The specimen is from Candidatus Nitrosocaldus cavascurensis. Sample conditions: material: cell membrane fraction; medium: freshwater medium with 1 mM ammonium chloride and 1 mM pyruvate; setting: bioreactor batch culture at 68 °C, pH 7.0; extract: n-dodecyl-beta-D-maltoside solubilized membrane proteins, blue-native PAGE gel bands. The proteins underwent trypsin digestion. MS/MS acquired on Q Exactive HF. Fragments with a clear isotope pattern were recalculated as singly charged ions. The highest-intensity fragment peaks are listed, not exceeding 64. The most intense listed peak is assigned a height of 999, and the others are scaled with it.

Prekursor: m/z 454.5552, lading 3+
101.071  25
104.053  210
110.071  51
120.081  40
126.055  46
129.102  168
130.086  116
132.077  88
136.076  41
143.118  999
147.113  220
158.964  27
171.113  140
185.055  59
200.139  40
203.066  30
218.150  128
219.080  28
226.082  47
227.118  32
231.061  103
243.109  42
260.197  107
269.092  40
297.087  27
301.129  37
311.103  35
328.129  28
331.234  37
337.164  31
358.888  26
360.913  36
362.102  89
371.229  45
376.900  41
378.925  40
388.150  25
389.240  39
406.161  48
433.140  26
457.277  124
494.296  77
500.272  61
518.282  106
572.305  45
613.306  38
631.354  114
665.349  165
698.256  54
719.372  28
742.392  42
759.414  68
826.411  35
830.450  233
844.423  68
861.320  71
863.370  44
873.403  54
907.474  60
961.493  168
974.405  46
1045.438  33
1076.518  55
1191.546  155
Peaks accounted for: 147.113 -> y1; 218.150 -> y2; 331.234 -> y3; 494.296 -> y4; 631.354 -> y5; 759.414 -> y6; 830.450 -> y7; 961.493 -> y8; 1076.518 -> y9; 1191.546 -> y10; 171.113 -> b2; 129.102 -> y1-H2O; 130.086 -> y1-NH3; 200.139 -> y2-H2O; 742.392 -> y6-NH3; 143.118 -> a2; 203.066 -> DD-CO internal; 231.061 -> DD internal; 301.129 -> HY internal; 337.164 -> AQH internal; 362.102 -> DDM internal; 433.140 -> DDMA internal; 101.071 -> immonium Q; 104.053 -> immonium M; 110.071 -> immonium H; 136.076 -> immonium Y
Proposed sequence: GIDDMAQHYLAK 99%
Modified residues: none
Formula: C59H92N16O19S
Theoretical neutral mass: 1360.6445 Da
Intensity explained: 63%
Cleavages seen: 10 of 11
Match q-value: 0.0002
From protein: Thermosome subunit (ths, A0A2K5ANY4)
Taxon: Candidatus Nitrosocaldus
Neutral mass: 1360.644 Da